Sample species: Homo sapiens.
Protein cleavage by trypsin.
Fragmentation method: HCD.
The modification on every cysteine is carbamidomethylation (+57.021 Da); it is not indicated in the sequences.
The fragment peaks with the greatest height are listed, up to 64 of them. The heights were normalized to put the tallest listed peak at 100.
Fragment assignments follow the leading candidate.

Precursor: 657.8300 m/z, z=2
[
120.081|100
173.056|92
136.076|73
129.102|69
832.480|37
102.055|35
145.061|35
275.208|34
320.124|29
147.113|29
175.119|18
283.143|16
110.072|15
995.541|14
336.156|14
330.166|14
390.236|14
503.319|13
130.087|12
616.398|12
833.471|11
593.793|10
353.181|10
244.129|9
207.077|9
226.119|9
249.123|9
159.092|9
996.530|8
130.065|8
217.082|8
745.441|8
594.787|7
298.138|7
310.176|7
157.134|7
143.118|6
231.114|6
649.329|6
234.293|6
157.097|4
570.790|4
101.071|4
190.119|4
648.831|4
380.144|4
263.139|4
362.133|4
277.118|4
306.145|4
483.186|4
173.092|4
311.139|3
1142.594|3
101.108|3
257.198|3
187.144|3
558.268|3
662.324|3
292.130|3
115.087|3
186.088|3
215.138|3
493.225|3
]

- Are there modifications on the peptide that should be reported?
  Yes. Modification list: carbamylation on the N-terminus.

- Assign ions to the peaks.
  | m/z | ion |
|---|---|
| 101.108 | immonium K |
| 102.055 | immonium E |
| 120.081 | immonium F |
| 129.102 | y1-18 |
| 130.087 | y1-17 |
| 136.076 | immonium Y |
| 145.061 | a1 |
| 147.113 | y1 |
| 173.056 | b1 |
| 217.082 | internal SE |
| 244.129 | internal DK |
| 257.198 | y2-18 |
| 275.208 | y2 |
| 283.143 | internal FY-28 |
| 292.130 | a2 |
| 311.139 | internal FY |
| 320.124 | b2 |
| 330.166 | internal SEI |
| 362.133 | internal YSE-18 |
| 380.144 | internal YSE |
| 390.236 | y3 |
| 483.186 | b3 |
| 503.319 | y4 |
| 616.398 | y5 |
| 648.831 | precursor-18^2 |
| 649.329 | precursor-18^2 13C |
| 745.441 | y6 |
| 832.480 | y7 |
| 995.541 | y8 |

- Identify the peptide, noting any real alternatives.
  (+43.01)-EFYSEILDKK
Confidence: 99%

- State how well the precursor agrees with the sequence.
  Theory gives m/z 657.8324; the error is then -3.7 ppm.